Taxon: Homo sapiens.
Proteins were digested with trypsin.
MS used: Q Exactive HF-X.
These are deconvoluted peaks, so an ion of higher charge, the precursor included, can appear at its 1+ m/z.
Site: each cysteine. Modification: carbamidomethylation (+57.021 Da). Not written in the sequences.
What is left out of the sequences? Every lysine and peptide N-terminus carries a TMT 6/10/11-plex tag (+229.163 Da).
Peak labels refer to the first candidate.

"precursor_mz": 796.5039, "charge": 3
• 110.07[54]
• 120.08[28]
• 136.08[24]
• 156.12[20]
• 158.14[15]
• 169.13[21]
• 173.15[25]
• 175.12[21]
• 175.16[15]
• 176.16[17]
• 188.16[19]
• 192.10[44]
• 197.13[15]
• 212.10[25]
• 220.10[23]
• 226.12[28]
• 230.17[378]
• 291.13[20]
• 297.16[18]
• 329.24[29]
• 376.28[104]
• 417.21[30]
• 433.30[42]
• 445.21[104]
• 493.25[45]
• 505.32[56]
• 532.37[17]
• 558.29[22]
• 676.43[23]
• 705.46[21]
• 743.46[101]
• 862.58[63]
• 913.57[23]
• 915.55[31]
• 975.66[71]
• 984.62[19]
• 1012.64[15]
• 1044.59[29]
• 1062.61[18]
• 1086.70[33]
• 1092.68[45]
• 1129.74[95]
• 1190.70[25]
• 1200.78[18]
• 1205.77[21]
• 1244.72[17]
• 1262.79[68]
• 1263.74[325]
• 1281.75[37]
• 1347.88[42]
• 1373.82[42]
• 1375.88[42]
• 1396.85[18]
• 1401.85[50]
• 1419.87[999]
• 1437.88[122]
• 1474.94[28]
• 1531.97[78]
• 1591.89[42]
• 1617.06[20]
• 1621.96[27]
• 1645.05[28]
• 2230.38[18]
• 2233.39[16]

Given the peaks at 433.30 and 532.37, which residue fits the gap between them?
The distance between the peaks is 99.07, which fits the residue mass of valine (V), 99.07.

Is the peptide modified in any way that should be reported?
None to report.

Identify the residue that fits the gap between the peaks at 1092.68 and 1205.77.
Taking the difference yields 113.09, in agreement with leucine or isoleucine (L/I), residue mass 113.08.

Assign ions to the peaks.
376.28 is y1 | 433.30 is y2 | 532.37 is y3 | 743.46 is y5 | 913.57 is y7 | 1012.64 is y8 | 1092.68 is b6 | 1205.77 is b7 | 1262.79 is b8 | 1375.88 is b9 | 1474.94 is b10 | 1531.97 is b11 | 1645.05 is b12 | 1347.88 is a9 | 1617.06 is a12 | 120.08 is F immonium | 230.17 is cleaved tag

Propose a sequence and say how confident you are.
FGTSLKIGIVGLPNVGK - 0.99

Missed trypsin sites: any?
The number of missed sites is 1: after K6.

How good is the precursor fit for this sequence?
m/z (calc) = 796.5046; error = -0.9 ppm.

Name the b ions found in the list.
b6, b7, b8, b9, b10, b11 and b12.